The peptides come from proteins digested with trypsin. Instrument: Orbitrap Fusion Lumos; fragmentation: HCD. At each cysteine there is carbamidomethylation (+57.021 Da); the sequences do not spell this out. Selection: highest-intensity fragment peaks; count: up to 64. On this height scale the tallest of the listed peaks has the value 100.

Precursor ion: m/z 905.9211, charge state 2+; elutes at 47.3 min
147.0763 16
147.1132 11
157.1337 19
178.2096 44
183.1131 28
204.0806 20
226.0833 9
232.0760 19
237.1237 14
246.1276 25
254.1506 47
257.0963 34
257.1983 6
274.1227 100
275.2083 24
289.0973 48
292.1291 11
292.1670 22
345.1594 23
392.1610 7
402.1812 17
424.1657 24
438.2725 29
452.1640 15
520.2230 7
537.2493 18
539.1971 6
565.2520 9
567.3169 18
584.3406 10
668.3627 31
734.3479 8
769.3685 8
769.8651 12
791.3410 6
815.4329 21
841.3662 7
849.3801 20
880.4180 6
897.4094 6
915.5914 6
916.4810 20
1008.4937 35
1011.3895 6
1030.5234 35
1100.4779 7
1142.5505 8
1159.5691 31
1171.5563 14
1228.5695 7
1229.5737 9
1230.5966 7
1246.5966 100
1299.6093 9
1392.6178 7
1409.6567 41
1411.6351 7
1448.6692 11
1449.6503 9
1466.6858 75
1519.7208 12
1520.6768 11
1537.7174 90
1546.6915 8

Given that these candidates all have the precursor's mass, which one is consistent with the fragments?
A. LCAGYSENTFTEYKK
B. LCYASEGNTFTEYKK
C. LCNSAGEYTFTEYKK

The answer is A. Ion matches (b and y): 18 for A, 12 for B and 11 for C.

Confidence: 99%
Assigned peaks: b2 (274.1227) | y10 (1246.5966) | y13 (1537.7174) | y12 (1466.6858) | internal CAG (289.0973) | y11 (1409.6567) | y8 (1030.5234) | y9 (1159.5691) | y5 (668.3627) | y3 (438.2725) | a2 (246.1276) | y2 (275.2083) | b3 (345.1594) | internal YK (292.1670) | y6 (815.4329) | internal CA-CO (204.0806) | y14++ (849.3801) | y7 (916.4810) | internal CA (232.0760) | y4 (567.3169) | b4 (402.1812) | internal CAGY (452.1640) | y13++ isotope (769.8651) | y13-H2O (1519.7208) | y1 (147.1132) | y12-H2O (1448.6692) | internal AGY (292.1291) | y10-NH3 (1229.5737) | y12-NH3 (1449.6503) | y13++ (769.3685) | y2-H2O (257.1983) | precursor-NH3++ (897.4094)